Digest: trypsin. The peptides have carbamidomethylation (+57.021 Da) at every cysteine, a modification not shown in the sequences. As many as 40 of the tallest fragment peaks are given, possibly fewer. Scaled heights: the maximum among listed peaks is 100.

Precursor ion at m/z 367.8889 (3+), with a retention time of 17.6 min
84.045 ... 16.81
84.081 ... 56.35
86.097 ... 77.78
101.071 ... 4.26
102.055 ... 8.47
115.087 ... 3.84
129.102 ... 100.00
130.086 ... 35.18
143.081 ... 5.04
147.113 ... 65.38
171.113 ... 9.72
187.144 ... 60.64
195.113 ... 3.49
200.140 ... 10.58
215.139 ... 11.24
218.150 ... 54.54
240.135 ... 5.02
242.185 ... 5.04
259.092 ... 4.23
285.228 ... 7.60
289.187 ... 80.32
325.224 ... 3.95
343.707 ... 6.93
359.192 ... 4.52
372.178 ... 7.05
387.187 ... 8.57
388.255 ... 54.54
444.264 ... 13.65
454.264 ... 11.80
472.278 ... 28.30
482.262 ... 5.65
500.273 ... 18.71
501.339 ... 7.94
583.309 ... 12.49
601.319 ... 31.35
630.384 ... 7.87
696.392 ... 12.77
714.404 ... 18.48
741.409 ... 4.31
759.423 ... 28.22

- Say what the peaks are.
  147.11 -> y1, 218.15 -> y2, 289.19 -> y3, 388.26 -> y4, 501.34 -> y5, 630.38 -> y6, 759.42 -> y7, 444.26 -> y8++, 215.14 -> b2, 472.28 -> b4, 601.32 -> b5, 714.40 -> b6, 129.10 -> y1-H2O, 130.09 -> y1-NH3, 200.14 -> y2-H2O, 741.41 -> y7-H2O, 325.22 -> b3-H2O, 454.26 -> b4-H2O, 583.31 -> b5-H2O, 696.39 -> b6-H2O, 187.14 -> a2, 115.09 -> int(AA-CO), 143.08 -> int(AA), 171.11 -> int(VA), 242.19 -> int(LK), 259.09 -> int(EE), 372.18 -> int(EEL), 387.19 -> int(KEE), 500.27 -> int(LKEE), 84.05 -> immonium E-H2O, 84.08 -> immonium K-NH3, 86.10 -> immonium L/I, 102.06 -> immonium E

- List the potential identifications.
  TLKEELVAAK (0.99)

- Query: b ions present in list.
  b2, b4, b5 and b6.